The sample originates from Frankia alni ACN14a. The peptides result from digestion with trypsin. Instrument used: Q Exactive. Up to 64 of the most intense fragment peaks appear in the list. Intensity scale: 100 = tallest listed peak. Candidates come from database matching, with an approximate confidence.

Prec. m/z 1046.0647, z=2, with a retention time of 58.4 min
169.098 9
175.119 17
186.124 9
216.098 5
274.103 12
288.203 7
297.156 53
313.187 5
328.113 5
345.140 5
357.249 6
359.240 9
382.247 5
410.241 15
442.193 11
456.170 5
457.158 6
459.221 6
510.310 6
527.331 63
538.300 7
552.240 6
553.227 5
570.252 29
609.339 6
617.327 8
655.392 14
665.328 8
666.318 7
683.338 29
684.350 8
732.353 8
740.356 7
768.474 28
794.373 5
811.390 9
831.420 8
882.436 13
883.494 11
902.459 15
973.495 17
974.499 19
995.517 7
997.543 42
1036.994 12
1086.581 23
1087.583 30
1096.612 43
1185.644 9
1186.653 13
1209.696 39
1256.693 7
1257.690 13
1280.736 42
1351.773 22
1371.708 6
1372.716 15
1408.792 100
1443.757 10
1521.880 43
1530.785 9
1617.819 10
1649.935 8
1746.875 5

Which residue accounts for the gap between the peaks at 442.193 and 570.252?
The residue mass of glutamine (Q) is 128.059, which matches the gap of 128.059.

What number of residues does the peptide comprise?
Peptide length = 21 residues.

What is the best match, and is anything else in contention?
1. TGDPAQLGAALVNDLQPAALR (very high)

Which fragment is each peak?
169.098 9 int PA
175.119 17 y1
186.124 9 none
216.098 5 none
274.103 12 b3
288.203 7 y2
297.156 53 int PAQ
313.187 5 int AQL
328.113 5 none
345.140 5 none
357.249 6 none
359.240 9 y3
382.247 5 none
410.241 15 int PAQL
442.193 11 b5
456.170 5 none
457.158 6 none
459.221 6 none
510.310 6 none
527.331 63 y5
538.300 7 int PAQLGA
552.240 6 b6-H2O
553.227 5 b6-NH3
570.252 29 b6
609.339 6 none
617.327 8 none
655.392 14 y6
665.328 8 b7-H2O
666.318 7 none
683.338 29 b7
684.350 8 none
732.353 8 none
740.356 7 b8
768.474 28 y7
794.373 5 b9-NH3
811.390 9 b9
831.420 8 none
882.436 13 b10
883.494 11 y8
902.459 15 none
973.495 17 none
974.499 19 none
995.517 7 b11
997.543 42 y9
1036.994 12 none
1086.581 23 none
1087.583 30 none
1096.612 43 y10
1185.644 9 none
1186.653 13 none
1209.696 39 y11
1256.693 7 none
1257.690 13 none
1280.736 42 y12
1351.773 22 y13
1371.708 6 none
1372.716 15 none
1408.792 100 y14
1443.757 10 none
1521.880 43 y15
1530.785 9 none
1617.819 10 none
1649.935 8 y16
1746.875 5 none
Likely interfering peptide: QSEESSADAVLAAVDEELAR (2+), giving b2 216.098, b3 345.140, y5 617.327, y6 732.353, y7 831.420, y8 902.459, y9 973.495, y10 1086.581, y11 1185.644, y12 1256.693, y13 1371.708